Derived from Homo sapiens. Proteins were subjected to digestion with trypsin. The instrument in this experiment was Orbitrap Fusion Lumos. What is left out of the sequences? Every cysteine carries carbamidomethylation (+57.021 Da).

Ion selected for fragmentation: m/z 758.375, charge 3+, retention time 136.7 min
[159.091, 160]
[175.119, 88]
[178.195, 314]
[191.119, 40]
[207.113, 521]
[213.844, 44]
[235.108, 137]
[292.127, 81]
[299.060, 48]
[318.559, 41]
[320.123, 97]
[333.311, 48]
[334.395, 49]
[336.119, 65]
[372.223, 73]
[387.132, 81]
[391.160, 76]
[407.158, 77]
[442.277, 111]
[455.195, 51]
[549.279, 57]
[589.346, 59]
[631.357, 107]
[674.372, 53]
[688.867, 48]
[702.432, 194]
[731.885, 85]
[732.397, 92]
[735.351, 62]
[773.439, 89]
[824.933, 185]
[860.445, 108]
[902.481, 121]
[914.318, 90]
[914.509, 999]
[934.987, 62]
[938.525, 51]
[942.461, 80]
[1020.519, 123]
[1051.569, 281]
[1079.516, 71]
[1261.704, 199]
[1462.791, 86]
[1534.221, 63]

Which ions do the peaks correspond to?
* 175.119 = y1
* 442.277 = y4
* 589.346 = y5
* 702.432 = y6
* 914.509 = y8
* 1051.569 = y9
* 1261.704 = y11
* 631.357 = y11++
* 1462.791 = y13
* 824.933 = y14++
* 860.445 = y15++
* 235.108 = b2
* 292.127 = b3
* 407.158 = b4
* 207.113 = a2
* 320.123 = GDF internal
* 336.119 = YGD internal
* 391.160 = GDFA internal
* 159.091 = W immonium

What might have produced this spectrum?
AYGDFAWSNPLHPDIFPGLR
How sure: 99%
Not ruled out: -